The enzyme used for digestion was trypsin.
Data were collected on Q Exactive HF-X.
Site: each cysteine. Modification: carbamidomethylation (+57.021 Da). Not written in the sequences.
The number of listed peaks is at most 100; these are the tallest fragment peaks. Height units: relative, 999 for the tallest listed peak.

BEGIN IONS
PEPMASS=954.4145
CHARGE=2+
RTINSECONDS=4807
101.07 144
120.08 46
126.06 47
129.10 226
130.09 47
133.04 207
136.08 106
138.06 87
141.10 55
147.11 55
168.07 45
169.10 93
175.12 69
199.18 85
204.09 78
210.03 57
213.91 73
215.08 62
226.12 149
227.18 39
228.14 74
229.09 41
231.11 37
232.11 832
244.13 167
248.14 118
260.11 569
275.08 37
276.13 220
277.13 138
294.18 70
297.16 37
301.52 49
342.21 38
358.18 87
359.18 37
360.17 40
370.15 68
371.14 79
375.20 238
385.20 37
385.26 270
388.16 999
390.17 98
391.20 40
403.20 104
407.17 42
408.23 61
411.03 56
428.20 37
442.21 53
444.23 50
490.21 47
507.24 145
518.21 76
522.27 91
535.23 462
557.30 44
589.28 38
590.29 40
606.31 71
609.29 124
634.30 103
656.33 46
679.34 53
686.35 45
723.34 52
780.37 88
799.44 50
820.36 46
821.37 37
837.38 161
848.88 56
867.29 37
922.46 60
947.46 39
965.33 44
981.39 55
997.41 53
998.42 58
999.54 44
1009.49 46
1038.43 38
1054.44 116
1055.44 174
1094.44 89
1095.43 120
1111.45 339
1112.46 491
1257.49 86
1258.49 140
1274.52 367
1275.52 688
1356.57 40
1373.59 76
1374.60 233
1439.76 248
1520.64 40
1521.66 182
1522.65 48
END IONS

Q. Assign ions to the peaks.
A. y1 at 147.11, y2 at 294.18, y3 at 408.23, y4 at 522.27, y5 at 609.29, y6 at 723.34, y7 at 780.37, y8 at 837.38, y9 at 997.41, y10 at 1054.44, y11 at 1111.45, y12 at 1274.52, y13 at 1373.59, y14 at 1520.64, b2 at 260.11, b3 at 388.16, b4 at 535.23, b5 at 634.30, y1-H2O at 129.10, y1-NH3 at 130.09, y3-NH3 at 391.20, y8-NH3 at 820.36, y9-H2O^2 at 490.21, y11-NH3 at 1094.44, y12-NH3 at 1257.49, y13-NH3 at 1356.57, b3-H2O at 370.15, b3-NH3 at 371.14, b4-NH3 at 518.21, a1 at 133.04, a2 at 232.11, a3 at 360.17, a4 at 507.24, a5 at 606.31, internal VQ at 228.14, internal NN at 229.09, internal QF-CO at 248.14, internal GGC at 275.08, internal QF at 276.13, internal VQF at 375.20, Imm-Q at 101.07, Imm-F at 120.08, Imm-Y at 136.08, y9+i at 998.42

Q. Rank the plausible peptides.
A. CVQFVYGGCGGNSNNFK (confidence 99%)

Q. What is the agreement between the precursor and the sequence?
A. Theoretical m/z = 954.4118, thus error = +2.8 ppm.

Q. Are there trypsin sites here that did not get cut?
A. Missed cleavages: none.

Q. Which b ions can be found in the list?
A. b2, b3, b4 and b5.

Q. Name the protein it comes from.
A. Papilin (DPMN_016823, A0A9D4NAD3, Dreissena polymorpha), residues 87 to 103.